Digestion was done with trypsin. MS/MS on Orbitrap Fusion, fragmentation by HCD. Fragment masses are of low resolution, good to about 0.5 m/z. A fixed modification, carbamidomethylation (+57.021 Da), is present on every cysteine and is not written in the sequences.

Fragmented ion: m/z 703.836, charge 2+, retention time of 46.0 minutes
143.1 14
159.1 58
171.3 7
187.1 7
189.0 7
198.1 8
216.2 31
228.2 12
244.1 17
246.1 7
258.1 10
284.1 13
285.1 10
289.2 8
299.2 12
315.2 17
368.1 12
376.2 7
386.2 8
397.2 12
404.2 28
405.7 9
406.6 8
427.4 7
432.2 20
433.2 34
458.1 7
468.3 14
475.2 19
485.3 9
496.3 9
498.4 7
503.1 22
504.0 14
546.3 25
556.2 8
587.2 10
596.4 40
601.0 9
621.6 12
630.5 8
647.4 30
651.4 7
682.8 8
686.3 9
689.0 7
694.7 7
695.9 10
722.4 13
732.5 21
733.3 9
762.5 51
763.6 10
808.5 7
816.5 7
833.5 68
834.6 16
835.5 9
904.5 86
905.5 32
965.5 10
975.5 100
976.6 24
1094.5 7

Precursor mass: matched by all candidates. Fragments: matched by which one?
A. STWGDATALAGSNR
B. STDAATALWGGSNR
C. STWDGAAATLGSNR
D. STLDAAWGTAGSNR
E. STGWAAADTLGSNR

E
Ion types: b and y; matched: 7 for A, 4 for B, 7 for C, 5 for D and 13 for E.

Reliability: 99%
Fragment assignments: y2 = 289.2; y3 = 376.2; y4 = 433.2; y5 = 546.3; y6 = 647.4; y7 = 762.5; y8 = 833.5; y9 = 904.5; y10 = 975.5; b2 = 189.0; b3 = 246.1; b4 = 432.2; b5 = 503.1; y6-NH3 = 630.5; y8-NH3 = 816.5; y12-H2O++ = 601.0; y13-H2O++ = 651.4; b2-H2O = 171.3; b3-H2O = 228.2; b5-H2O = 485.3; b6-H2O = 556.2; a4 = 404.2; a5 = 475.2; immonium W = 159.1; y7 isotope = 763.6; y8 isotope = 834.6; y9 isotope = 905.5; y10 isotope = 976.6